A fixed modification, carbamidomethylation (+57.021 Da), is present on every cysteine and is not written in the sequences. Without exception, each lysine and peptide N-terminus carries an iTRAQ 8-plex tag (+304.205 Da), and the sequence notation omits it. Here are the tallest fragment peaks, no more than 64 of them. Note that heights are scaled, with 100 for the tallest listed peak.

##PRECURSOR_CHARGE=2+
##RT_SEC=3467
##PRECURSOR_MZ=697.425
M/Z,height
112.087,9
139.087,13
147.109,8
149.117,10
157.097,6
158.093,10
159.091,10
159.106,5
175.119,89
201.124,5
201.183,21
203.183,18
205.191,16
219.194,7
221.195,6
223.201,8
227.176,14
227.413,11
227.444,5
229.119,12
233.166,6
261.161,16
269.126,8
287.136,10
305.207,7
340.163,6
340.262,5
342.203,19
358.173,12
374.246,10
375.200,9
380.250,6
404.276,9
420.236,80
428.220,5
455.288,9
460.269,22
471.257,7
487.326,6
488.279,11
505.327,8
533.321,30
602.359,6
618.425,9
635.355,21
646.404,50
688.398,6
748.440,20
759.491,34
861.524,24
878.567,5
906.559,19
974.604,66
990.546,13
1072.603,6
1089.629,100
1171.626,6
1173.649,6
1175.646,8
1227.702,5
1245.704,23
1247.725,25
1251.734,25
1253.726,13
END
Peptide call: DLLLFLAER - probable, 90%
Modifications: only the fixed ones
Chemical formula: C58[13C]7H108N15[15N]O17
Monoisotopic mass: 1392.8284 Da
Backbone bonds with an ion: 7 of 8
Species: Capra hircus
Neutral mass: 1392.835 Da
Residues whose order the peaks leave open: A7-E8
Peak labels:
175.12 y1
375.20 y3
488.28 y4
635.36 y5
748.44 y6
861.52 y7
974.60 y8
420.24 b1
533.32 b2
646.40 b3
759.49 b4
906.56 b5
158.09 y1-NH3
287.14 y2-NH3
358.17 y3-NH3
471.26 y4-NH3
505.33 a2
618.43 a3
878.57 a5
227.18 internal LL
233.17 internal LF-CO
261.16 internal LF
340.26 internal LLL
374.25 internal LLF
487.33 internal LLLF
112.09 imm(R-NH3)

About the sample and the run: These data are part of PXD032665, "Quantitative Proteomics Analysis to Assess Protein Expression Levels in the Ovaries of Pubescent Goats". Organism(s): Capra hircus. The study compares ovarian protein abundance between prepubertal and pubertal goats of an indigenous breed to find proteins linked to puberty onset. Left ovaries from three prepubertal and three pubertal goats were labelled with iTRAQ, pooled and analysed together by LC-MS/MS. Enzyme: trypsin. Acquisition was done on Q Exactive HF.